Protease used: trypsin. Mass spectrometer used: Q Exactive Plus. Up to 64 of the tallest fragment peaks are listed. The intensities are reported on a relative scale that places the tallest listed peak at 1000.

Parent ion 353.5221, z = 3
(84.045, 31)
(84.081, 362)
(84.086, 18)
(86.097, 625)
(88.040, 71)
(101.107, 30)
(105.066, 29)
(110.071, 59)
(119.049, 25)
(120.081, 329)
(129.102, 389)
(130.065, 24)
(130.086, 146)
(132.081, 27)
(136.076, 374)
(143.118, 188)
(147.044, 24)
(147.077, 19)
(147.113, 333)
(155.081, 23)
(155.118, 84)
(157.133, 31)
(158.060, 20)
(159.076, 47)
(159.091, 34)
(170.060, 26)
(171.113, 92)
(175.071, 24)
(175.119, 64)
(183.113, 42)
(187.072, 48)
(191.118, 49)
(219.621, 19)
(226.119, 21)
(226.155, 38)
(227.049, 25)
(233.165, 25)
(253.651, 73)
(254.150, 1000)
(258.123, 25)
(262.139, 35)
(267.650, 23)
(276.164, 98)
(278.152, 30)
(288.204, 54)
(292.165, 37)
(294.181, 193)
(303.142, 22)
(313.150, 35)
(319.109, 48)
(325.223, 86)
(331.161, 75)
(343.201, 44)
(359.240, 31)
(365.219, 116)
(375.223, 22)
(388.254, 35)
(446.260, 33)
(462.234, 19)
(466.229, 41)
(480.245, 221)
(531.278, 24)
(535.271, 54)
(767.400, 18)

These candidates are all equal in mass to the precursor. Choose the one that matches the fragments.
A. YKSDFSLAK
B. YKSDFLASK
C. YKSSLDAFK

It is C, YKSSLDAFK. Ion types: b and y; matched: 3 for A, 3 for B and 8 for C.

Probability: 99%
Peak identities: 84.081 K-NH3 immonium, 86.097 L/I immonium, 88.040 D immonium, 101.107 K immonium, 120.081 F immonium, 129.102 y1-H2O, 130.086 y1-NH3, 136.076 Y immonium, 147.113 y1, 183.113 y3²⁺, 292.165 b2, 294.181 y2, 365.219 y3, 462.234 y4-H2O, 466.229 b4, 480.245 y4, 767.400 y7